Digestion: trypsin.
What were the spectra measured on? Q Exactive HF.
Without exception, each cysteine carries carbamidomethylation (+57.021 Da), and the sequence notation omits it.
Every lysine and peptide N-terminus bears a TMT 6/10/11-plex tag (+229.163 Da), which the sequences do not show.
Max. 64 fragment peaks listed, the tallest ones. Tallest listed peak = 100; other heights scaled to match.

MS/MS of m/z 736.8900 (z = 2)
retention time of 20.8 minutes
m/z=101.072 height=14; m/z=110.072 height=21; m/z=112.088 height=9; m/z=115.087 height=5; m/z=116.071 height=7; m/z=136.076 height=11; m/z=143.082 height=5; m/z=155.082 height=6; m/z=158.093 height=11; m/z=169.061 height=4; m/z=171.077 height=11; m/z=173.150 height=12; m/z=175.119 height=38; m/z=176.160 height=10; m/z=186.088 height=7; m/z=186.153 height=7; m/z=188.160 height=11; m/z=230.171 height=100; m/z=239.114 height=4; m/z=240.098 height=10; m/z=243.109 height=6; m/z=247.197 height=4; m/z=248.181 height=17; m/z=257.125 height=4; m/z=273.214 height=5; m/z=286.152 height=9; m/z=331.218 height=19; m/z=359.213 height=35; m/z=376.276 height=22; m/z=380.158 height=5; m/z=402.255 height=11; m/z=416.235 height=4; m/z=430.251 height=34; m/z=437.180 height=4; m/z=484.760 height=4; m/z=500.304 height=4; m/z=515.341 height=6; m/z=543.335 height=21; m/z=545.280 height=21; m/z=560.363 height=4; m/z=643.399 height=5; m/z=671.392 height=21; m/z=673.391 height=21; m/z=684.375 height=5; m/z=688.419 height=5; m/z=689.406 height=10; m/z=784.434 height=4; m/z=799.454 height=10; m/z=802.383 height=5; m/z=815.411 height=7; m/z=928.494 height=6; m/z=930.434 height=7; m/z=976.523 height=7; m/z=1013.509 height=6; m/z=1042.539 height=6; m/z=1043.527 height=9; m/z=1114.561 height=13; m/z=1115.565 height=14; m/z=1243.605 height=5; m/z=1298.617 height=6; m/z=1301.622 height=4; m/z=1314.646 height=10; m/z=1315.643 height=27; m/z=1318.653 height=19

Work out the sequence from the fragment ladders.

At charge 2+, a precursor m/z of 736.8900 gives a neutral mass of 1471.765 Da.

Starting from water plus a proton (19.018), the y series reads from the C-terminus:
y1 175.119: +156.101 = R
y? 545.280: +370.161 = a gap of unknown composition
y? 802.383: +257.103 = a gap (could be A + W, or C(+57.02) + P, or E + Q, in either order)
y? 930.434: +128.051 = Q
y? 1043.527: +113.093 = L/I
y? 1114.561: +71.034 = A
From the last y ion to the whole peptide (MH+): 358.21 = E with the terminal +229.16

b series, read from the N-terminus, beginning at a proton (1.007):
b1 359.213: +358.206 = E with the terminal +229.16
b2 430.251: +71.038 = A
b3 543.335: +113.084 = L/I
b4 671.392: +128.057 = Q
b5 799.454: +128.062 = Q
b6 928.494: +129.040 = E
b? 1042.539: +114.045 = maybe N, or G + G
Final b -> MH+ less water: 412.22 = a gap of unknown composition

Given the precursor mass, the b ion at 1042.539 and the y ion at 175.119 break bonds that are 256.12 apart: maybe Q + Q

So far the sequence reads EALQQE{114.045}{256.12}R, with masses in place of the unread parts. L is written for L/I.

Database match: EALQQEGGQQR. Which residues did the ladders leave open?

The gap of 114.045 is GG, calculated 114.043.
The gap of 256.12 is QQ, calculated 256.117.
Whole peptide: calculated 1471.758 Da, measured 1471.765.

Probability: 99%
Ion assignments: 101.07 is Q immonium | 112.09 is R-NH3 immonium | 158.09 is y1-NH3+ | 175.12 is y1+ | 230.17 is intact tag | 243.11 is internal GGQ | 286.15 is y2-NH3+ | 331.22 is a1+ | 359.21 is b1+ | 402.26 is a2+ | 430.25 is b2+ | 515.34 is a3+ | 543.34 is b3+ | 545.28 is y5+ | 643.40 is a4+ | 671.39 is b4+ | 799.45 is b5+ | 802.38 is y7+ | 928.49 is b6+ | 930.43 is y8+ | 1042.54 is b8+ | 1043.53 is y9+ | 1114.56 is y10+ | 1115.57 is y10+ isotope